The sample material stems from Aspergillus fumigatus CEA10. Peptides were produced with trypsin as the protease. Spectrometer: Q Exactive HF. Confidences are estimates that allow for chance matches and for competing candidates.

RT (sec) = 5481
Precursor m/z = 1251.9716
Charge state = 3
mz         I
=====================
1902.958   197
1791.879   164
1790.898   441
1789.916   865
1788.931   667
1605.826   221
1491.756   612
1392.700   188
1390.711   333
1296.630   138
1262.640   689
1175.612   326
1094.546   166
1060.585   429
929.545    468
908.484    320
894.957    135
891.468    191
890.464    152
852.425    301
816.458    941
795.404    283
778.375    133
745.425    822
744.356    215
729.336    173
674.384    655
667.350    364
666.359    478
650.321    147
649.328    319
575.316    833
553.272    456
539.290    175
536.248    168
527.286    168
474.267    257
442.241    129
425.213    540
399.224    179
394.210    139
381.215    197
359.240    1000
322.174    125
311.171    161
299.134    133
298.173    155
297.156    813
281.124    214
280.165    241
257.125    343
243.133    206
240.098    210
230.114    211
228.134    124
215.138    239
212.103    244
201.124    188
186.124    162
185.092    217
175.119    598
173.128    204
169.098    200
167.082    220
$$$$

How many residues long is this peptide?
Peptide length = 35 residues.

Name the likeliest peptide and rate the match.
1. ELPAQQQLGESTQQLSLNPSLTQSDMLAAVTDAIR (prob. 99%)

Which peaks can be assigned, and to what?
{"167.082": "PS-18 internal", "169.098": "PA internal", "173.128": "LS-28 internal", "175.119": "y1", "185.092": "PS internal", "201.124": "LS internal", "212.103": "NP internal", "215.138": "a2", "228.134": "LN internal", "230.114": "TQ internal", "243.133": "b2", "257.125": "QQ internal", "281.124": "NPS-18 internal", "297.156": "PAQ internal", "299.134": "NPS internal", "322.174": "b3-18", "359.240": "y3", "399.224": "PSLT internal", "425.213": "PAQQ internal", "474.267": "y4", "527.286": "PSLTQ internal", "539.290": "b5", "553.272": "PAQQQ internal", "575.316": "y5", "649.328": "b6-18", "650.321": "b6-17", "666.359": "PAQQQL internal", "667.350": "b6", "674.384": "y6", "745.425": "y7", "778.375": "b7-17", "795.404": "b7", "816.458": "y8", "890.464": "b8-18", "891.468": "b8-17", "894.957": "y17^2", "908.484": "b8", "929.545": "y9", "1060.585": "y10", "1094.546": "b10", "1175.612": "y11", "1262.640": "y12", "1390.711": "y13", "1491.756": "y14", "1788.931": "y17", "1902.958": "y18"}

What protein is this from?
Nephrocystin 3-like N-terminal domain-containing protein (KXV57_000471, A0A9P8N8D5), residues 386 to 420.

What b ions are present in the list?
b2, b5, b6, b7, b8 and b10.

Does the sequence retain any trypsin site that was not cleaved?
Missed cleavages: none.